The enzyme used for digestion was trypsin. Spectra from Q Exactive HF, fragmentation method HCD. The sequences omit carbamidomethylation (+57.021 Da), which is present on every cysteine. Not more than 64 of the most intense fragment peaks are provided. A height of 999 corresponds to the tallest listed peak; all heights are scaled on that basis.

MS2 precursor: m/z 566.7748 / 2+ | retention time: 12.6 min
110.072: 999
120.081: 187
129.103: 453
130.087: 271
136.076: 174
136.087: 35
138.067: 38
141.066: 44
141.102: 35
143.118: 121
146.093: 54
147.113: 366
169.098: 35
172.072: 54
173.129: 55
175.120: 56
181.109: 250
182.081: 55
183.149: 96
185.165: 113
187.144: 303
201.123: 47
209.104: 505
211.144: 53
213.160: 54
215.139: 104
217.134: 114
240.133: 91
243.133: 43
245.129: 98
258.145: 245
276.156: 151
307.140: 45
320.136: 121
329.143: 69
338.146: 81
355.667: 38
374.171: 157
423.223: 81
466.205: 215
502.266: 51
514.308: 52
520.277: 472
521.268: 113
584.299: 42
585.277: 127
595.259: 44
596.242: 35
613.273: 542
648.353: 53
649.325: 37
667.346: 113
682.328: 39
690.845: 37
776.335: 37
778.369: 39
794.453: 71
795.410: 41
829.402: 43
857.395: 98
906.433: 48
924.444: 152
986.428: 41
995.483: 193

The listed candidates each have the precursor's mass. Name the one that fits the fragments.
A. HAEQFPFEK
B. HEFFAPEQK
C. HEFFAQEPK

Final answer: A, HAEQFPFEK. Looking at matched b and y ions, we get 15 for A, 3 for B and 3 for C.

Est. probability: 0.99
Assignments: 110.07 -> Imm-H | 613.27 -> b5 | 209.10 -> b2 | 520.28 -> y4 | 129.10 -> y1-H2O | 147.11 -> y1 | 130.09 -> y1-NH3 | 181.11 -> a2 | 258.15 -> y2-H2O | 466.21 -> b4 | 995.48 -> y8 | 120.08 -> Imm-F | 374.17 -> internal PFE | 924.44 -> y7 | 276.16 -> y2 | 585.28 -> a5 | 320.14 -> b3-H2O | 217.13 -> internal FP-CO | 667.35 -> y5 | 245.13 -> internal FP | 857.40 -> b7 | 338.15 -> b3 | 423.22 -> y3 | 329.14 -> internal AEQ | 502.27 -> y4-H2O | 906.43 -> y7-H2O | 307.14 -> b5^2+ | 595.26 -> b5-H2O | 829.40 -> a7 | 795.41 -> y6 | 355.67 -> b6^2+ | 596.24 -> b5-NH3